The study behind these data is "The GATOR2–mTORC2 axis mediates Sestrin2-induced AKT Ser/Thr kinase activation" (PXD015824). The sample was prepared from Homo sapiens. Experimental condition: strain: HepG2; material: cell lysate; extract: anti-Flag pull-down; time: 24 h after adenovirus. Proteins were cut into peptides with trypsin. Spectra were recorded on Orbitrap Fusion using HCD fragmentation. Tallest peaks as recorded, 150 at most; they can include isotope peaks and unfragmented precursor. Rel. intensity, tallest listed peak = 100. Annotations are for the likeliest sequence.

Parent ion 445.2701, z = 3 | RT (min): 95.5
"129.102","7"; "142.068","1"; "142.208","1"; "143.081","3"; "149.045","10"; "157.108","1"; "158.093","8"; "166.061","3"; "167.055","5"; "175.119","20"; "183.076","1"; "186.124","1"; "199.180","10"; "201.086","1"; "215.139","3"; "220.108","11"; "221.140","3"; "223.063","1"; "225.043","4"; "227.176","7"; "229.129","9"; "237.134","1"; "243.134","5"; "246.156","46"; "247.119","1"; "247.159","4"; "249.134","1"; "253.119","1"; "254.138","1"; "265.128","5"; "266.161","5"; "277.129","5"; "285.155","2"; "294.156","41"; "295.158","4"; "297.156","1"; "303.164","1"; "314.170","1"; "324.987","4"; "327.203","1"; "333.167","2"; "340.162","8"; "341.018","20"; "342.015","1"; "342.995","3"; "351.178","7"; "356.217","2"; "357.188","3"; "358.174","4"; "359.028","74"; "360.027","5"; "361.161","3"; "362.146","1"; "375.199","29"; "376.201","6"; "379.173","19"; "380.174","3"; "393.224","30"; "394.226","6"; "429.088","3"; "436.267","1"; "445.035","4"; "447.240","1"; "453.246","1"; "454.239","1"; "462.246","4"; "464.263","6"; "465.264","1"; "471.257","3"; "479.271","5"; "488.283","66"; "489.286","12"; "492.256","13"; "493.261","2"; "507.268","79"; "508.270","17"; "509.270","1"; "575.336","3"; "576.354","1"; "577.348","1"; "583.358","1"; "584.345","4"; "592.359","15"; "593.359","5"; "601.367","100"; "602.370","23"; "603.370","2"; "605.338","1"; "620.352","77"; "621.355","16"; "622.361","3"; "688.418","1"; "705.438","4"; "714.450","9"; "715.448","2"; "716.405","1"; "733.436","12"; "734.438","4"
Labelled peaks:
- y1 +R, 175.12
- y2 +A, 246.16
- y3 +E, 375.20
- y4 +I, 488.28
- y5 +L, 601.37
- y6 +L, 714.45
- b2 +[Carbamidomethyl]-VH, 294.16
- b3 +V, 393.22
- b4 +N, 507.27
- b4++, 254.14
- b5 +L, 620.35
- b6 +L, 733.44
- y1-H2O, 157.11
- y1-NH3, 158.09
- y2-NH3, 229.13
- y3-H2O, 357.19
- y3-NH3, 358.17
- y4-NH3, 471.26
- y5-H2O, 583.36
- y5-NH3, 584.35
- b6-NH3, 716.41
- a1, 129.10
- a2, 266.16
- a4, 479.27
- a5, 592.36
- a6, 705.44
- internal EA-H2O, 183.08
- internal LL-CO, 199.18
- internal EA, 201.09
- internal IE-CO, 215.14
- internal LL, 227.18
- internal HV, 237.13
- internal IE, 243.13
- internal IEA, 314.17
- internal VNL, 327.20
- internal HVN, 351.18
- internal LIE, 356.22
- internal HVNL, 464.26
- y2 M+1, 247.16
- b2 M+1, 295.16
- y3 M+1, 376.20
- b3 M+1, 394.23
- internal HVNL M+1, 465.26
- y4 M+1, 489.29
- b4 M+1, 508.27
- b4 M+2, 509.27
- a5 M+1, 593.36
- y5 M+1, 602.37
- y5 M+2, 603.37
- b5 M+1, 621.36
- b5 M+2, 622.36
- y6 M+1, 715.45
- b6 M+1, 734.44
Candidates:
  [Carbamidomethyl]-VHVNLLLIEAR	very low
  [Carbamidomethyl]-VHVNLLLLEAR	very low
  VH[Carbamidomethyl]VNLLLIEAR	very low